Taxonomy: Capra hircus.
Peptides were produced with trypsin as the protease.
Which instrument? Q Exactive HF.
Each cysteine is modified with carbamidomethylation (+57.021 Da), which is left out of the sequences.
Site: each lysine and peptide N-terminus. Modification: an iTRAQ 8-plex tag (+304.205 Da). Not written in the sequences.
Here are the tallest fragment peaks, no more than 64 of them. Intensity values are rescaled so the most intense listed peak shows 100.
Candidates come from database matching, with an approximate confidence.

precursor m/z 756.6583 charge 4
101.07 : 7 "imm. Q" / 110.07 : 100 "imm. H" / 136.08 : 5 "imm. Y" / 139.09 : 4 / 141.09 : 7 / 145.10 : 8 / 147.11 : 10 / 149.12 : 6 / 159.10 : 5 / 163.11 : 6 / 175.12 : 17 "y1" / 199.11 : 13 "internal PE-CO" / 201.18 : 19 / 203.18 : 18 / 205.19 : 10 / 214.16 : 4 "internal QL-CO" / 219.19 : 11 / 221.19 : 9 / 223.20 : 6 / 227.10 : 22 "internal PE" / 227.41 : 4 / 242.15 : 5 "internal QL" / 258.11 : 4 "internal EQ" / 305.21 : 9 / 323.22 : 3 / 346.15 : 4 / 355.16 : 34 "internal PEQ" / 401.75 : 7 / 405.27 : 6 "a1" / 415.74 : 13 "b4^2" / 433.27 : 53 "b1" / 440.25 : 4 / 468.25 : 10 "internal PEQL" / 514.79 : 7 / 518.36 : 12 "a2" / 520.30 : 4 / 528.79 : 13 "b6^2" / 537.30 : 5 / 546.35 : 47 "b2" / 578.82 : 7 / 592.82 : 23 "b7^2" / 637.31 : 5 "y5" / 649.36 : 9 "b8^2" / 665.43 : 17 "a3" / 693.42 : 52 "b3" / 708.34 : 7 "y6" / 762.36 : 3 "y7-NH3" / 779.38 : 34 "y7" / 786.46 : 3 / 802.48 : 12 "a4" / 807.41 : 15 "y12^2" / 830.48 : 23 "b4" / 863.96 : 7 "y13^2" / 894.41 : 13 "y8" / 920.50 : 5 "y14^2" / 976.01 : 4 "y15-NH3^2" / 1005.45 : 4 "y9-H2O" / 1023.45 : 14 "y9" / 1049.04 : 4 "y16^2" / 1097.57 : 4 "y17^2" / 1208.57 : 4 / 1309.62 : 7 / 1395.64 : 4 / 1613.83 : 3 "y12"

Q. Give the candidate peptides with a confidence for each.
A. QLFHPEQLITGKEDAANNYAR
Confidence: secure